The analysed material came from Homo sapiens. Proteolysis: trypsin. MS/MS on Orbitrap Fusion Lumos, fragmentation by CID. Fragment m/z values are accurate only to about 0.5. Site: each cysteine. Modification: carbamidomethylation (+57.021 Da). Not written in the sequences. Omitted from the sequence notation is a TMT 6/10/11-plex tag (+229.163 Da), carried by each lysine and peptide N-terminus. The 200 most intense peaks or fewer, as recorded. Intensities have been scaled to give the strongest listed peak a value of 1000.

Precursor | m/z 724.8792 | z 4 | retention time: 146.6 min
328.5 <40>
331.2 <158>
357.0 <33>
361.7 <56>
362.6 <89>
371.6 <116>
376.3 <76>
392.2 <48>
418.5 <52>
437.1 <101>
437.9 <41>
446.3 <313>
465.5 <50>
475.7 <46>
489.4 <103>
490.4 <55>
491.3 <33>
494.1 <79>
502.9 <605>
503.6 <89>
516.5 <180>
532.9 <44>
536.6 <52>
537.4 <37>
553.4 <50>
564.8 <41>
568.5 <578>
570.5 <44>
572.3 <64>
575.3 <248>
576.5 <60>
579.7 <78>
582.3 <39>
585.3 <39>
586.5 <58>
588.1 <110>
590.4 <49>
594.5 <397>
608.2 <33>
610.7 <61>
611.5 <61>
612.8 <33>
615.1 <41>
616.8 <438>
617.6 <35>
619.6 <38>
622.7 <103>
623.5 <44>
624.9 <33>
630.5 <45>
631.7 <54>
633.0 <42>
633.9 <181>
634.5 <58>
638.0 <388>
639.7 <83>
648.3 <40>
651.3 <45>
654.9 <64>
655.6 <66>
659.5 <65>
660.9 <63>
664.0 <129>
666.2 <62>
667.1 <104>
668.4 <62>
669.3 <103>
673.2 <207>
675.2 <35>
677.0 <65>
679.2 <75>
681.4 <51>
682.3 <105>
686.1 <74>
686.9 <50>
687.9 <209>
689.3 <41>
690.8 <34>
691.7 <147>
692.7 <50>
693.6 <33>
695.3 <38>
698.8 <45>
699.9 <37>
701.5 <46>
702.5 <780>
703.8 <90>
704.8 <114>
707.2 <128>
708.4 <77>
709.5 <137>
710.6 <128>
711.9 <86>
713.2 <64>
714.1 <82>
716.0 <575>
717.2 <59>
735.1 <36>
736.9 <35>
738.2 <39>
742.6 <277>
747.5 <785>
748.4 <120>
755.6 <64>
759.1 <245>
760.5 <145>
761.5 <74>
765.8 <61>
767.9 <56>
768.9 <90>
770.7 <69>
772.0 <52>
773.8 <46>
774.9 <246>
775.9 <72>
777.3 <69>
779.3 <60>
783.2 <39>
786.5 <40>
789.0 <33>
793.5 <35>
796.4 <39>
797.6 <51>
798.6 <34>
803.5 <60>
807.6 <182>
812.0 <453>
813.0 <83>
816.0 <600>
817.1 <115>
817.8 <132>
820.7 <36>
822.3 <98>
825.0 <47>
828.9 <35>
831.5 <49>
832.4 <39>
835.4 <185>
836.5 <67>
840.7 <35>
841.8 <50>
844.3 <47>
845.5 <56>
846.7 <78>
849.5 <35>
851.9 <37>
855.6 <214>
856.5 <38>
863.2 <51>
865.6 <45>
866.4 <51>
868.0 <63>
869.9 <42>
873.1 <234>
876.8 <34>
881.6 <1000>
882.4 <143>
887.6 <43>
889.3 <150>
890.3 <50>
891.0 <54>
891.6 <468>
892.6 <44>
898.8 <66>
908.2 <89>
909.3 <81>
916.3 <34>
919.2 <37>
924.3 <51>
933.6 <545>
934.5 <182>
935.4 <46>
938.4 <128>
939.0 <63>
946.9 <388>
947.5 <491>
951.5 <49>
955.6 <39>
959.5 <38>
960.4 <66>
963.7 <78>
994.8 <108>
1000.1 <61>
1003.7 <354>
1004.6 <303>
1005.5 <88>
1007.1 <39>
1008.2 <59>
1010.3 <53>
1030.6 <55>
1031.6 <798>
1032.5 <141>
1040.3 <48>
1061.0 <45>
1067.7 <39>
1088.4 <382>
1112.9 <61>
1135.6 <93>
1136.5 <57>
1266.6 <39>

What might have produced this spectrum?
TQLTSMLMMNLESRPVIFEDVGR (0.99)

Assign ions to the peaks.
y(3) or b(1) at 331.2, y(4) at 446.3, y(9)^2 at 516.5, y(5) at 575.3, y(5)+i at 576.5, y(10)^2 at 594.5, y(11)^2 at 638.0, y(12)^2 at 702.5, b(11)^2 at 747.5, y(13)^2 at 759.1, b(5) at 760.5, b(5)+i at 761.5, b(12)^2 at 812.0, y(14)^2 at 816.0, y(7) at 835.4, y(7)+i at 836.5, b(13)^2 at 855.6, y(15)^2 at 881.6, b(6) at 891.6, b(6)+i at 892.6, b(14)^2 at 933.6, y(16)^2 at 946.9, y(17)^2 at 1003.7, y(9) at 1031.6, y(9)+i at 1032.5, b(17)^2 at 1088.4, b(8) at 1135.6, b(8)+i at 1136.5

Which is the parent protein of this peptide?
Mitochondrial-processing peptidase subunit alpha (PMPCA, Q10713), residues 429 to 451.